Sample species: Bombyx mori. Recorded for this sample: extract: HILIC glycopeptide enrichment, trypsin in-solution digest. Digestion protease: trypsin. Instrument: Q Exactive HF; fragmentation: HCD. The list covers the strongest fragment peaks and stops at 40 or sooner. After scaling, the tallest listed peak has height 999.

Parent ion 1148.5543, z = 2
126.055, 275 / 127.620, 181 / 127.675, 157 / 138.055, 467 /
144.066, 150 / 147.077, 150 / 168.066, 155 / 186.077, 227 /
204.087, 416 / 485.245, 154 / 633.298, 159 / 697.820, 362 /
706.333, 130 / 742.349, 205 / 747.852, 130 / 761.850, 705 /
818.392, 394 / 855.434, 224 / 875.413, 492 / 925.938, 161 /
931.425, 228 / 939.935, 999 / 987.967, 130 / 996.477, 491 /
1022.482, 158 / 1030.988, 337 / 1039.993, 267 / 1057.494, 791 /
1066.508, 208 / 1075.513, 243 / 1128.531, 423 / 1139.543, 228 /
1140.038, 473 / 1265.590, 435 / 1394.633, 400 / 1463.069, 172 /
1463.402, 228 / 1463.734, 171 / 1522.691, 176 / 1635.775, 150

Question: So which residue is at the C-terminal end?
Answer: Q, that is, glutamine.

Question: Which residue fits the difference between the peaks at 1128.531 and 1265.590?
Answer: The residue matching the gap of 137.059 is histidine (H), residue mass 137.059.

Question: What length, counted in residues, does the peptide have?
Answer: Length: 20 residues.

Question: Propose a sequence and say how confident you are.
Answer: RQAEQELSDAHEQLNELSAQ (confident)

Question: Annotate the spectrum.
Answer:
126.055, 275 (?) / 127.620, 181 (?) / 127.675, 157 (?) / 138.055, 467 (?) /
144.066, 150 (?) / 147.077, 150 (y1) / 168.066, 155 (?) / 186.077, 227 (?) /
204.087, 416 (?) / 485.245, 154 (b4) / 633.298, 159 (b11²⁺) / 697.820, 362 (b12²⁺) /
706.333, 130 (?) / 742.349, 205 (b6) / 747.852, 130 (?) / 761.850, 705 (b13²⁺) /
818.392, 394 (b14²⁺) / 855.434, 224 (b7) / 875.413, 492 (b15²⁺) / 925.938, 161 (?) /
931.425, 228 (b16-NH3²⁺) / 939.935, 999 (b16²⁺) / 987.967, 130 (b17-NH3²⁺) / 996.477, 491 (b17²⁺) /
1022.482, 158 (?) / 1030.988, 337 (b18-H2O²⁺) / 1039.993, 267 (b18²⁺) / 1057.494, 791 (b9) /
1066.508, 208 (b19-H2O²⁺) / 1075.513, 243 (b19²⁺) / 1128.531, 423 (b10) / 1139.543, 228 (precursor-H2O²⁺) /
1140.038, 473 (precursor-NH3²⁺) / 1265.590, 435 (b11) / 1394.633, 400 (b12) / 1463.069, 172 (?) /
1463.402, 228 (?) / 1463.734, 171 (?) / 1522.691, 176 (b13) / 1635.775, 150 (b14)

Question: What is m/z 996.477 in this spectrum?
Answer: The m/z 996.477 peak is b17²⁺, meaning the first 17 residues (RQAEQELSDAHEQLNEL), charge 2+.

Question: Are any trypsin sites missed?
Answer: Cleavage did not occur after R1; the total is 1.

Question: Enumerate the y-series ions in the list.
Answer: y1.

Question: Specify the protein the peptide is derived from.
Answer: Myosin heavy chain, muscle (A0A8R2LWZ0), residues 1705 to 1724; it is shared, with other genes numbering 26.